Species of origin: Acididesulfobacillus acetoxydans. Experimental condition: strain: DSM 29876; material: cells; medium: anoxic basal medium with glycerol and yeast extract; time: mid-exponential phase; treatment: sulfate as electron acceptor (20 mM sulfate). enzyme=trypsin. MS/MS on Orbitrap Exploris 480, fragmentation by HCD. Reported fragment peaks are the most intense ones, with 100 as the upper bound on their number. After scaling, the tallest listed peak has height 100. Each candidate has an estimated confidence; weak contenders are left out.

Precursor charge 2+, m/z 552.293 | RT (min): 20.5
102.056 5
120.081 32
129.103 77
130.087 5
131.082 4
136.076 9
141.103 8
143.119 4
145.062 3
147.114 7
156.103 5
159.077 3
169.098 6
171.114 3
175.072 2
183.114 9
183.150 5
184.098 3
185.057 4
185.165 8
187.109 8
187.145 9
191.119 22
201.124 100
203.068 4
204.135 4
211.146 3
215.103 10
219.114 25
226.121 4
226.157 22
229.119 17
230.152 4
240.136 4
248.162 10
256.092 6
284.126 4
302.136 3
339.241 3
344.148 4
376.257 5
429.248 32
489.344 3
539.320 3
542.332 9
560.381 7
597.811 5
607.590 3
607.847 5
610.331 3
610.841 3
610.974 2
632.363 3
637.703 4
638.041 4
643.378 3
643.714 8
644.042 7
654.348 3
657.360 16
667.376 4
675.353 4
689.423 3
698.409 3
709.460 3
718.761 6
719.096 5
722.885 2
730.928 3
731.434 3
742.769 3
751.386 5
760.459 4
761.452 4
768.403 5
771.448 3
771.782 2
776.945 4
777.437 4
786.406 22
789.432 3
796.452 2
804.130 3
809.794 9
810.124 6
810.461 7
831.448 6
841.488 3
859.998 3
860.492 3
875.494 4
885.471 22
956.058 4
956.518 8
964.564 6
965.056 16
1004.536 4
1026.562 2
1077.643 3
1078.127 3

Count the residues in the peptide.
Length: 10 residues.

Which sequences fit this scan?
FAVEDLPQGK
P(correct): 99%

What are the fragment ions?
[(102.056, "Imm-E"), (120.081, "Imm-F"), (129.103, "y_1-H2O"), (130.087, "y_1-NH3"), (147.114, "y_1"), (187.109, "y_2-NH3"), (191.119, "a_2"), (204.135, "y_2"), (219.114, "b_2"), (344.148, "int VED"), (429.248, "y_4"), (542.332, "y_5"), (657.360, "y_6"), (786.406, "y_7"), (885.471, "y_8"), (956.518, "y_9")]

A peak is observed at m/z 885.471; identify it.
You are looking at y_8 at m/z 885.471, which corresponds to the last 8 residues (VEDLPQGK), charge 1+.

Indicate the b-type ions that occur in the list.
b2.

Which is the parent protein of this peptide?
CRISPR-associated protein Csh2 (DEACI_0126, A0A8S0XCT7), residues 319 to 328.